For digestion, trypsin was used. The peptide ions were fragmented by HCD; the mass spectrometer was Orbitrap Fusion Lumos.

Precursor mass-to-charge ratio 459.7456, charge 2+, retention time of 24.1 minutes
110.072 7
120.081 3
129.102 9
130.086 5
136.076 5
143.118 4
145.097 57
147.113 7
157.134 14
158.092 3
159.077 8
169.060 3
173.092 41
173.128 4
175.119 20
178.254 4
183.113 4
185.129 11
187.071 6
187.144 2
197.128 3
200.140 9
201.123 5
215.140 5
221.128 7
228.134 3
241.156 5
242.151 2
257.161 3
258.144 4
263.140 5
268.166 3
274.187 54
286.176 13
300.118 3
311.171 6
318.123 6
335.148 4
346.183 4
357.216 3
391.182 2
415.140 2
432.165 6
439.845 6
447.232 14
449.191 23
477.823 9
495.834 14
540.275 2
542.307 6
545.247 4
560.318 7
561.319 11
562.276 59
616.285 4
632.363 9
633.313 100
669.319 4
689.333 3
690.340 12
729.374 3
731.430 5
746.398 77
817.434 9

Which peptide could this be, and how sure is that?
1) TALALNC[Carbamidomethyl]R: 0.99

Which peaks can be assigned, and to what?
a2	145.097
int AL-CO	157.134
y1-NH3	158.092
b2	173.092
y1	175.119
int AL	185.129
int LN-CO	200.140
int LN	228.134
b3-H2O	268.166
b3	286.176
y2-NH3	318.123
y2	335.148
b4	357.216
y3-NH3	432.165
y3	449.191
y4-NH3	545.247
y4	562.276
y5-NH3	616.285
y5	633.313
y6-NH3	729.374
y6	746.398
y7	817.434

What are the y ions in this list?
y1, y2, y3, y4, y5, y6 and y7.